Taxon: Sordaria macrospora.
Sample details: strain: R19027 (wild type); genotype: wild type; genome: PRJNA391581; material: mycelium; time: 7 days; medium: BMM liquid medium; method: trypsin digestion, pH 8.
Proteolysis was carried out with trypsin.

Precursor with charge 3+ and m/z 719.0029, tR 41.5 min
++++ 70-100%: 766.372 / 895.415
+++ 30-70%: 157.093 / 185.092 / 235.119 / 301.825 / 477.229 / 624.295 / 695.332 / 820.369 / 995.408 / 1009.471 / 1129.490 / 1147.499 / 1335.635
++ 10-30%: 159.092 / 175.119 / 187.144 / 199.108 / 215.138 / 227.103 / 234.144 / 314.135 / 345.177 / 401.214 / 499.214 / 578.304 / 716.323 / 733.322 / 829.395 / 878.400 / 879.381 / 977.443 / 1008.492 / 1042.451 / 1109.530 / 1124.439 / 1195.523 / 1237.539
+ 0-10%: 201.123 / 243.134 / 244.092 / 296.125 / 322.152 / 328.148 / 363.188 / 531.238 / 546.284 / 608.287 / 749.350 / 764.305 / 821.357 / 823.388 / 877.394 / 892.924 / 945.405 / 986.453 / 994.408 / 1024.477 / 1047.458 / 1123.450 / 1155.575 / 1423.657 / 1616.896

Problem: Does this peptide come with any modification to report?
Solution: No.

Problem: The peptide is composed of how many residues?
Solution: Peptide length = 20 residues.

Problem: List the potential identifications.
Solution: SPENAPHSPETLEAAFNESK (confidence 0.99)

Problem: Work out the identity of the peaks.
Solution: 185.092 b(2)+; 187.144 int(TL-CO); 199.108 int(PE-CO); 215.138 int(TL); 227.103 int(PE); 234.144 y(2)+; 235.119 int(PH); 243.134 int(LE); 244.092 int(EN); 296.125 b(3)-H2O+; 314.135 b(3)+; 322.152 int(PHS); 328.148 int(PET); 345.177 y(3)-H2O+; 363.188 y(3)+; 477.229 y(4)+; 499.214 b(5)+; 624.295 y(5)+; 695.332 y(6)+; 733.322 b(7)+; 749.350 y(7)-NH3+; 766.372 y(7)+; 820.369 b(8)+; 877.394 y(8)-H2O+; 878.400 y(8)-NH3+; 895.415 y(8)+; 977.443 y(18)-NH3++; 1008.492 y(9)+; 1109.530 y(10)+; 1129.490 b(11)-H2O+; 1147.499 b(11)+; 1335.635 y(12)+
Probably mixed in: VTLEDYAEDPER (2+), giving 175.119 y(1)+; 201.123 b(2)+; 401.214 y(3)+; 716.323 y(6)+; 879.381 y(7)+; 994.408 y(8)+; 1123.450 y(9)+